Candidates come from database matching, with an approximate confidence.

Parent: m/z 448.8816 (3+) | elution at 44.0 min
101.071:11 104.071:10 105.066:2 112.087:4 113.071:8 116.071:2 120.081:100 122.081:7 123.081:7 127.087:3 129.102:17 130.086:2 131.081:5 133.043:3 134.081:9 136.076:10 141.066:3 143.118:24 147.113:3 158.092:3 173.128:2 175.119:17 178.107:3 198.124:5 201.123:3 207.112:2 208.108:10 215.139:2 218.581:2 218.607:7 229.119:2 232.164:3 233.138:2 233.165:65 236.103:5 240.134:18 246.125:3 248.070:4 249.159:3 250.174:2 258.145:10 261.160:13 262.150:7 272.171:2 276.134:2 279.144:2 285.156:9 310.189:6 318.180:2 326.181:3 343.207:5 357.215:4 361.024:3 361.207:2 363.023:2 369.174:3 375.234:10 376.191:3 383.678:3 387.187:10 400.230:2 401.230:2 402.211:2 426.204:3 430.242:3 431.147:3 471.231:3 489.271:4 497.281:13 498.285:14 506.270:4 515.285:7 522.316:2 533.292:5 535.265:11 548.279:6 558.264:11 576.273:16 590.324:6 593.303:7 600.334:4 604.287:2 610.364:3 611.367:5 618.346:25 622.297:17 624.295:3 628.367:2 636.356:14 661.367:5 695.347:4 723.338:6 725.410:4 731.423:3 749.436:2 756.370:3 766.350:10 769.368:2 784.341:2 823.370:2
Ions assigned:
m/z 120.081: immonium F
m/z 622.297: y5
m/z 175.119: y1
m/z 576.273: b5
m/z 558.264: b5-H2O
m/z 535.265: y4
m/z 375.234: y3
m/z 262.150: y2
m/z 548.279: a5
m/z 723.338: b6
m/z 695.347: a6
m/z 112.087: immonium R-NH3
m/z 471.231: b4-H2O
m/z 158.092: y1-NH3
m/z 133.043: immonium C(cam)
m/z 604.287: y5-H2O
m/z 769.368: y6
m/z 402.211: b3
Peptide call: [+57.0215]-RSTSSFSC[+57.0215]LSR, leaning, 65% or another sequence or form, doubtful, 35%
Observed mass: 1343.623 Da

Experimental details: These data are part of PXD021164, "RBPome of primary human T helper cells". Sample from Homo sapiens. Recorded for this sample: material: CD4+ T helper cells (TH0 culture); treatment: UV crosslinking; extract: oligo-dT RNA interactome capture eluate, RNase treated. Digestion enzyme: trypsin. Acquired on Q Exactive HF with HCD.